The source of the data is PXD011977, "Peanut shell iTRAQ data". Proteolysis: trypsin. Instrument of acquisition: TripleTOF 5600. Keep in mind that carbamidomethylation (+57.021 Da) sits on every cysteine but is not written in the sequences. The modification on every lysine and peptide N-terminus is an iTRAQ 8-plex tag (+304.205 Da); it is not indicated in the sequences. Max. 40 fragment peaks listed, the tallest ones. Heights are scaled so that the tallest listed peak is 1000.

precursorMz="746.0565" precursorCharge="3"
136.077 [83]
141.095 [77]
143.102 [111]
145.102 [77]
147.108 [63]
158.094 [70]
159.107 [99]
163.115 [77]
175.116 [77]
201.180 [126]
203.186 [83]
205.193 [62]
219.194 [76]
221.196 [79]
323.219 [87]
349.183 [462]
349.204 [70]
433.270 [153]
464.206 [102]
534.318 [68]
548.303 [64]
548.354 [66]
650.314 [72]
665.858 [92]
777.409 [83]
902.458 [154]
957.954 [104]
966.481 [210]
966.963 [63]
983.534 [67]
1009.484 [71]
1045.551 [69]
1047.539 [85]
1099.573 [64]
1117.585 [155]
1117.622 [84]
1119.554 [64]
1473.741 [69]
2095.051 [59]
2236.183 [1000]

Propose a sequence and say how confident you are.
QTGGEEGRPSGLISVDSSR (very high)

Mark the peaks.
y1-NH3 = 158.094, y1 = 175.116, y3 = 349.183, b1 = 433.270, y4 = 464.206, b2 = 534.318, y6 = 650.314, y13 2+ = 665.858, b5 = 777.409, y18 2+ = 902.458, y11-H2O = 1099.573, y11 = 1117.585, b8 = 1119.554, b12 = 1473.741

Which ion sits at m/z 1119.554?
The peak at m/z 1119.554 is the ion b8, which here means the first 8 residues (QTGGEEGR), charge 1+.

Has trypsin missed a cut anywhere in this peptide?
No site was missed.